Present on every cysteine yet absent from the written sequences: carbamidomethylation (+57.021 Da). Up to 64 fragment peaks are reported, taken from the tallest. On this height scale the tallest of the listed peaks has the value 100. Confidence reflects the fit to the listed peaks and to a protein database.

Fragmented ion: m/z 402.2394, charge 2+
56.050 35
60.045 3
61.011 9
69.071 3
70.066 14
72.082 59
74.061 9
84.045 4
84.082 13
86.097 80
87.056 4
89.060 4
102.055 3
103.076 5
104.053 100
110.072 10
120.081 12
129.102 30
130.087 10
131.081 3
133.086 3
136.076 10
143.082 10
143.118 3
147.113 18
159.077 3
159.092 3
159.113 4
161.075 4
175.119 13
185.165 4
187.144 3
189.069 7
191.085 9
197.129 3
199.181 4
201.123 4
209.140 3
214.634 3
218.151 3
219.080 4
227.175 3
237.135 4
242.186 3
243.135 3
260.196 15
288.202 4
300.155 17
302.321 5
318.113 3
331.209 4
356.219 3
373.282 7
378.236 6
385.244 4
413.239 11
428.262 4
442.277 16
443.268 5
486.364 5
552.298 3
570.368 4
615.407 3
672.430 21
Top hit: MGEIILK (99%)
PTMs: none | Chemical formula: C36H66N8O10S | Share of listed intensity explained: 54% | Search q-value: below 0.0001 | Precursor neutral mass: 802.464 Da
Identified fragments: 84.045 is E-H2O immonium, 84.082 is K-NH3 immonium, 86.097 is L/I immonium, 102.055 is E immonium, 104.053 is M immonium, 129.102 is y1-H2O, 130.087 is y1-NH3, 147.113 is y1, 161.075 is a2, 189.069 is b2, 199.181 is internal II-CO, 227.175 is internal II, 242.186 is y2-H2O, 243.135 is internal EI, 260.196 is y2, 300.155 is internal GEI, 318.113 is b3, 356.219 is internal EII, 373.282 is y3, 413.239 is internal GEII, 486.364 is y4, 615.407 is y5, 672.430 is y6

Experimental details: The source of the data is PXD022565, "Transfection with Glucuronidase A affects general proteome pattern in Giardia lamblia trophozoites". Sample from Giardia duodenalis assemblage B. Conditions of this sample: strain: WBC6; material: trophozoites; genotype: wild type (untransfected); medium: modified TYI-S-33. Enzymatic digestion was performed using trypsin. The measurements used Q Exactive HF as the mass spectrometer and HCD for fragmentation.